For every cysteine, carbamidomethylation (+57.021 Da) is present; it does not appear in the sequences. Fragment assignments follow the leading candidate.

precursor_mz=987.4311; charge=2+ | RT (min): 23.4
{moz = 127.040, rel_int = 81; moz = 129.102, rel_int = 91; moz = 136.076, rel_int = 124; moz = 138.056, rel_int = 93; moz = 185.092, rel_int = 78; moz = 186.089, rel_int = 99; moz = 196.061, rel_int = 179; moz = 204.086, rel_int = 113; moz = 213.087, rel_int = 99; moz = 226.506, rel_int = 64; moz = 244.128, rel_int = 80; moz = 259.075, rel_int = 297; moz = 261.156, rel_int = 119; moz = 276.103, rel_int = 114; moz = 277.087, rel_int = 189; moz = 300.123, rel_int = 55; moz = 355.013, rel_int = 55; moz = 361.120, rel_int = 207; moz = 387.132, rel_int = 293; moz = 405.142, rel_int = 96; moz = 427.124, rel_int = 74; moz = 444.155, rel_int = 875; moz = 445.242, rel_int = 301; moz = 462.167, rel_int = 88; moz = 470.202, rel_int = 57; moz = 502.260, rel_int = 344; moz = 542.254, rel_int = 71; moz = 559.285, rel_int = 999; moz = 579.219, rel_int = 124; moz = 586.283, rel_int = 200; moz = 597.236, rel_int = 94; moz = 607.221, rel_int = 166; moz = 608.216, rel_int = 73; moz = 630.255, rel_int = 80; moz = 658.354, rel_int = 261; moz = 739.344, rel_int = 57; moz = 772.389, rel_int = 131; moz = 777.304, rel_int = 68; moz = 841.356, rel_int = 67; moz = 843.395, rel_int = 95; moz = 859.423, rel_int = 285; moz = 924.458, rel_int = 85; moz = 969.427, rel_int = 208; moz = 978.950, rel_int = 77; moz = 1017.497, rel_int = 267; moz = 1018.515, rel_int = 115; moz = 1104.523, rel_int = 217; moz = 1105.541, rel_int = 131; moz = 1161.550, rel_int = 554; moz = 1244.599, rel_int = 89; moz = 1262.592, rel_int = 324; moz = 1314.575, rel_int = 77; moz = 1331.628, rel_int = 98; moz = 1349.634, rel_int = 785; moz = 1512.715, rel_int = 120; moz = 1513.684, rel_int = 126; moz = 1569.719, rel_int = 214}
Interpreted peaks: 129.10 (y1-H2O); 136.08 (immonium Y); 185.09 (internal PS); 186.09 (internal QG); 213.09 (b2-CH4SO); 244.13 (y2-NH3); 259.08 (b2-H2O); 261.16 (y2); 276.10 (internal M[Oxidation]Q); 277.09 (b2); 387.13 (b3-H2O); 405.14 (b3); 444.16 (b4-H2O); 445.24 (y4); 462.17 (b4); 502.26 (y5); 542.25 (y6-NH3); 559.29 (y6); 607.22 (b5-H2O); 658.35 (y7); 772.39 (y8); 859.42 (y9); 1017.50 (y11); 1104.52 (y12); 1161.55 (y13); 1244.60 (y14-H2O); 1262.59 (y14); 1331.63 (y15-H2O); 1349.63 (y15); 1512.72 (y16); 1569.72 (y17)
Best match: EM[Oxidation]QGYSTGSGTSNVGGPSNK
How sure: high
Modifications: oxidation on M2
Elemental formula: C78H124N24O34S
Calculated mass: 1972.8432 Da
Precursor error: +2.2 ppm
Cleavages seen: 15 of 19
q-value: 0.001
From protein: RAS1 protein (ras1, A0ABP0D5Q4)
Residues whose order the peaks leave open: E1-M2, G10-T11, P17-S18, N19-K20

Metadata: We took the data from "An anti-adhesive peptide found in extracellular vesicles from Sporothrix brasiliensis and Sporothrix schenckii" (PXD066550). Species sampled: Sporothrix sp. EVs lyophilized, bead-lysed in 8 M urea, reduced (DTT), alkylated (iodoacetamide), trypsin-digested, stage-tip desalted; nanoLC C18 90-min gradient on Orbitrap Exploris 480, DDA with HCD. enzyme=trypsin. Fragment spectra were generated by HCD and measured on Orbitrap Exploris 480.